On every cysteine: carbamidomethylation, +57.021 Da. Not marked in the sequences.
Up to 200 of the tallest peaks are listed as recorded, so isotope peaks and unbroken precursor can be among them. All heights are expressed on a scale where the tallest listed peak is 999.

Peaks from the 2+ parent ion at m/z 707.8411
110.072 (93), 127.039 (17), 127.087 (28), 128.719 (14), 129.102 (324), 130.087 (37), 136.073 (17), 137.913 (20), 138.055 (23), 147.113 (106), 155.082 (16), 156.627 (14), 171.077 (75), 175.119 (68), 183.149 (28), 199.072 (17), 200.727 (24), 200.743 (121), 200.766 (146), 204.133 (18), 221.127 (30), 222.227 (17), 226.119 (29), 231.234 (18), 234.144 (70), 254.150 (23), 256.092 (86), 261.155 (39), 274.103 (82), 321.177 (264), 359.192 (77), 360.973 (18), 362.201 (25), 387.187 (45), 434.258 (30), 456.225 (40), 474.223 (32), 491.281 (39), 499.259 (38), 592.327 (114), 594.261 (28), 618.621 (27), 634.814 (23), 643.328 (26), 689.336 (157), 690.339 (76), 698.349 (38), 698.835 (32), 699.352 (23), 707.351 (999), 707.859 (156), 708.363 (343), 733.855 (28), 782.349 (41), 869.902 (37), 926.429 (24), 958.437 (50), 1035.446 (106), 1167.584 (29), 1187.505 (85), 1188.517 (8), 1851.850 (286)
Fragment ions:
  147.113 y(1)
  261.155 y(2)
  362.201 y(3)
  499.259 y(4)
  958.437 y(8)
  1187.505 y(10)
  594.261 y(10)²⁺
  129.102 y(1)-H2O
  130.087 y(1)-NH3
  698.835 p-H2O²⁺
  110.072 imm(H)
  1188.517 y(10) 13C
Potential peptides:
1) KVNDLCADHTNK (99%)
Molecular formula: C57H95N19O21S
Explained intensity: 17%
Bonds covered: 6 of 11
Species: Apis mellifera
Precursor neutral mass: 1413.668 Da
Order not shown by the fragments: K1-V2, N3-D4, L5-D8

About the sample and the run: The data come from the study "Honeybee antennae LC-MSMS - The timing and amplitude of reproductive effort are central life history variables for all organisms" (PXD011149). Sample organism: Apis mellifera. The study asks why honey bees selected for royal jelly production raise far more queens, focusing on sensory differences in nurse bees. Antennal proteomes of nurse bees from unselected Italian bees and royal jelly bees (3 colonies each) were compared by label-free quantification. Proteins were cut into peptides with trypsin. Measurements were performed with Q Exactive as the instrument.